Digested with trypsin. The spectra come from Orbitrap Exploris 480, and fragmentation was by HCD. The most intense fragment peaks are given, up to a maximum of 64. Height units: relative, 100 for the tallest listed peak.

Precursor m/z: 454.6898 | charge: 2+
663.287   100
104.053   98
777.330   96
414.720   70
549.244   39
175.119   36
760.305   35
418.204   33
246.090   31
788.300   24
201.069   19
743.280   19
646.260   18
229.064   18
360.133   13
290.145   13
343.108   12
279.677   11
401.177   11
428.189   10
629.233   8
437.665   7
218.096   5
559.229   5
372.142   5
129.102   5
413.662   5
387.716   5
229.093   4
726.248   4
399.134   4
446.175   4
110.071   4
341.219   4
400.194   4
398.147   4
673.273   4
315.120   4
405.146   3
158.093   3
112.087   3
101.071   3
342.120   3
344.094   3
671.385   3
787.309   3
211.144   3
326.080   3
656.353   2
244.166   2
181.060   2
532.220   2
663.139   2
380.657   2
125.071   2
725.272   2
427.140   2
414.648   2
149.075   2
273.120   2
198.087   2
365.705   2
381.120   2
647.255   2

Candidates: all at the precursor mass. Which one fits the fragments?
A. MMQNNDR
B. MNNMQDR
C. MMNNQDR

B fits best. The b and y ions that match come to 3 for A, 8 for B and 4 for C.

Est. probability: 0.99
Explained peaks: 101.071 [imm(Q)]; 104.053 [imm(M)]; 112.087 [imm(R-NH3)]; 158.093 [y1-NH3]; 175.119 [y1]; 218.096 [a2]; 229.064 [b2-NH3]; 229.093 [internal NN]; 246.090 [b2]; 273.120 [y2-NH3]; 290.145 [y2]; 342.120 [b3-H2O]; 343.108 [b3-NH3]; 360.133 [b3]; 380.657 [y6-NH3++]; 400.194 [y3-H2O]; 401.177 [y3-NH3]; 418.204 [y3]; 446.175 [precursor-NH3++]; 532.220 [y4-NH3]; 549.244 [y4]; 646.260 [y5-NH3]; 663.287 [y5]; 760.305 [y6-NH3]; 777.330 [y6]